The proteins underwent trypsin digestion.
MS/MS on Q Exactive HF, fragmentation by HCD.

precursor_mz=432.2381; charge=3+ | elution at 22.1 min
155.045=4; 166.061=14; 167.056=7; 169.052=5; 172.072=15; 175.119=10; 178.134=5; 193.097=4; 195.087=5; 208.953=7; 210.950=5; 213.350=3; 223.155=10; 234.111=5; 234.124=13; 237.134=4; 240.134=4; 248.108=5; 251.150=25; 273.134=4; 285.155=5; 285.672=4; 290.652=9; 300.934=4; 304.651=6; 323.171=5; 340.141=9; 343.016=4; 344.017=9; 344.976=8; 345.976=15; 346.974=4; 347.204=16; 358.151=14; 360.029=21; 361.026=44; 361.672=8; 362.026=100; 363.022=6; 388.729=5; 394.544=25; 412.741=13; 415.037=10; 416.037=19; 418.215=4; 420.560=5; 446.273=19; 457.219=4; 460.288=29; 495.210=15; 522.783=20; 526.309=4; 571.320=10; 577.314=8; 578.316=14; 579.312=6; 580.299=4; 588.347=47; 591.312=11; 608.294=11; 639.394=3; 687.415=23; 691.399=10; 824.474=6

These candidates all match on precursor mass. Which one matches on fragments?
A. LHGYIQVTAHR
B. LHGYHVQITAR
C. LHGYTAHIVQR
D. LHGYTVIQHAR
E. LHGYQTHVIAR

Select B (LHGYHVQITAR).

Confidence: 0.99
Fragment ions: 175.119 y1, 223.155 a2, 251.150 b2, 285.672 y5-H2O(2+), 304.651 b5(2+), 347.204 y3, 358.151 int. HGY, 394.544 y10(3+), 412.741 y7(2+), 418.215 b7(2+), 457.219 int. GYHV, 460.288 y4, 495.210 int. HGYH, 522.783 y9(2+), 571.320 y5-NH3, 580.299 a5, 588.347 y5, 591.312 y10(2+), 608.294 b5, 687.415 y6, 824.474 y7